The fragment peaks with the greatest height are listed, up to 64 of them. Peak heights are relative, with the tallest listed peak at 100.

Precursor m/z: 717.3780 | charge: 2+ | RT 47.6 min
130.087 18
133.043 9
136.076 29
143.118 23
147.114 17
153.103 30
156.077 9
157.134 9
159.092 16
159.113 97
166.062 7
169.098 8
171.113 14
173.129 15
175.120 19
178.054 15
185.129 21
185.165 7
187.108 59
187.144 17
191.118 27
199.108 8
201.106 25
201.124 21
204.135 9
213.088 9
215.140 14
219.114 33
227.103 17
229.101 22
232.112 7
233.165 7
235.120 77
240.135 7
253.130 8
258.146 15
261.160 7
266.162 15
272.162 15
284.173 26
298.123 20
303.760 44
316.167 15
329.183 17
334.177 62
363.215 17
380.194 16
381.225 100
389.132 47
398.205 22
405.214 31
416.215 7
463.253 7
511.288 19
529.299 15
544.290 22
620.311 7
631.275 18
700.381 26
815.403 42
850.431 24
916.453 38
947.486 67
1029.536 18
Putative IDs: {"SVFALTN(+0.98)GVYPHK": "99%"}
Theoretical neutral mass: 1432.7351 Da
Mass error: +4.4 ppm
Matched intensity: 56%
Precursor neutral mass: 1432.741 Da
Ions assigned:
130.087 18 y1-NH3
133.043 9 n/a
136.076 29 imm(Y)
143.118 23 n/a
147.114 17 y1
153.103 30 n/a
156.077 9 n/a
157.134 9 internal AL-CO
159.092 16 n/a
159.113 97 a2
166.062 7 n/a
169.098 8 b2-H2O
171.113 14 n/a
173.129 15 n/a
175.120 19 n/a
178.054 15 n/a
185.129 21 internal AL
185.165 7 n/a
187.108 59 b2
187.144 17 internal LT-CO
191.118 27 internal FA-CO
199.108 8 n/a
201.106 25 n/a
201.124 21 n/a
204.135 9 n/a
213.088 9 n/a
215.140 14 internal LT
219.114 33 internal FA
227.103 17 n/a
229.101 22 n/a
232.112 7 n/a
233.165 7 n/a
235.120 77 internal PH
240.135 7 n/a
253.130 8 n/a
258.146 15 n/a
261.160 7 n/a
266.162 15 y2-H2O
272.162 15 n/a
284.173 26 y2
298.123 20 n/a
303.760 44 n/a
316.167 15 b3-H2O
329.183 17 n/a
334.177 62 b3
363.215 17 y3-H2O
380.194 16 n/a
381.225 100 y3
389.132 47 n/a
398.205 22 n/a
405.214 31 b4
416.215 7 n/a
463.253 7 n/a
511.288 19 n/a
529.299 15 n/a
544.290 22 y4
620.311 7 n/a
631.275 18 n/a
700.381 26 y6
815.403 42 y7
850.431 24 n/a
916.453 38 y8
947.486 67 n/a
1029.536 18 y9

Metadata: In terms of species, the sample is from Equus caballus. The sample: material: dental pulp of cheek tooth; extract: guanidine hydrochloride extract. Protein digestion was performed with trypsin. The mass spectrometer used for acquisition was Q Exactive HF.